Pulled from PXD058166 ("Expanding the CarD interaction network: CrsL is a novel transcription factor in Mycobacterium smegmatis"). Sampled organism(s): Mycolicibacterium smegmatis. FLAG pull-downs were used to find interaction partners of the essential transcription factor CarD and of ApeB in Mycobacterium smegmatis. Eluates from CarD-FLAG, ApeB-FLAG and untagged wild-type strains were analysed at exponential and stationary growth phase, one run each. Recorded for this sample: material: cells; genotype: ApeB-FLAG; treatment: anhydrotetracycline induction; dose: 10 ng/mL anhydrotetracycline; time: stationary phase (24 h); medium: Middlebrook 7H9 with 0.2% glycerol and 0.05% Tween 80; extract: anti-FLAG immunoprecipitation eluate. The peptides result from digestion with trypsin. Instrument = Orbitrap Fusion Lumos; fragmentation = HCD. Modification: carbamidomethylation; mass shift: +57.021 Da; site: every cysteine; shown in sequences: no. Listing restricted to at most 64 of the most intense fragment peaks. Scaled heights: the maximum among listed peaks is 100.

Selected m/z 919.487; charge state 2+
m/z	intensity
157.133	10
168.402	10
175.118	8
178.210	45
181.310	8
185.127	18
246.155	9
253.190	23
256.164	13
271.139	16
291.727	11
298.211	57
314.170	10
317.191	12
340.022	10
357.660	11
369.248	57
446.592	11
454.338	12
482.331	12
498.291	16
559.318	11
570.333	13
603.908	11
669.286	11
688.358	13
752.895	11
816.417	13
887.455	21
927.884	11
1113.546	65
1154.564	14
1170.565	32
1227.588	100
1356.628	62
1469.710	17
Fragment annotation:
175.118  y1
246.155  y2
317.191  y3
559.318  y5
688.358  y6
816.417  y7
887.455  y8
1113.546  y10
1170.565  y11
1227.588  y12
1356.628  y13
1469.710  y14
185.127  b2
298.211  b3
369.248  b4
482.331  b5
157.133  a2
454.338  a5
256.164  int. LAA
314.170  int. ALE
Best hit: ALLALEGGPEAQEELAAR
ID confidence: 99%
Modifications: none; Chemical formula: C79H132N22O28; Monoisotopic mass: 1836.9581 Da; Bond coverage: 14 of 17; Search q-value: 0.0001; Protein's organism: Mycolicibacterium smegmatis; Measured neutral mass: 1836.959 Da